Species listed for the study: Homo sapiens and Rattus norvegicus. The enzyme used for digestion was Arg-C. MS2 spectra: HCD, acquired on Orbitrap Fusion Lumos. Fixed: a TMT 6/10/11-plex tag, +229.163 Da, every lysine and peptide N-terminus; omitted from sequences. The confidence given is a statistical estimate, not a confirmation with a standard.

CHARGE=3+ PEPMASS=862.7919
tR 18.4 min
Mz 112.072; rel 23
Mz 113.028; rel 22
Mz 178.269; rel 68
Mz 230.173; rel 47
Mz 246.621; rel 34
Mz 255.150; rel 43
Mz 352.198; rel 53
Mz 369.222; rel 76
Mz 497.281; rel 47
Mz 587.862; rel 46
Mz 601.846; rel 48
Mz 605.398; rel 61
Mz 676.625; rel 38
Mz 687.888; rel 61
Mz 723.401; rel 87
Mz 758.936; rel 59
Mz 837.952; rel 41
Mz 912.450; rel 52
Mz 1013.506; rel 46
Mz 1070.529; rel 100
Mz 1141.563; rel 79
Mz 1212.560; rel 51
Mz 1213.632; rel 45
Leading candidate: GEKEAAGTTAAAGTGGATEQPPR
Probability correct: 90%
Modifications: only the fixed ones | Cleavages seen: 8 of 22 | Observed mass: 2585.354 Da
Peak annotations:
- y3, 369.222
- y4, 497.281
- y9, 912.450
- y10, 1013.506
- y11, 1070.529
- y12, 1141.563
- b8^2, 601.846
- b10^2, 687.888
- b11^2, 723.401
- b12^2, 758.936
- b14^2, 837.952
- y2-17, 255.150
- y3-17, 352.198
- cleaved tag, 230.173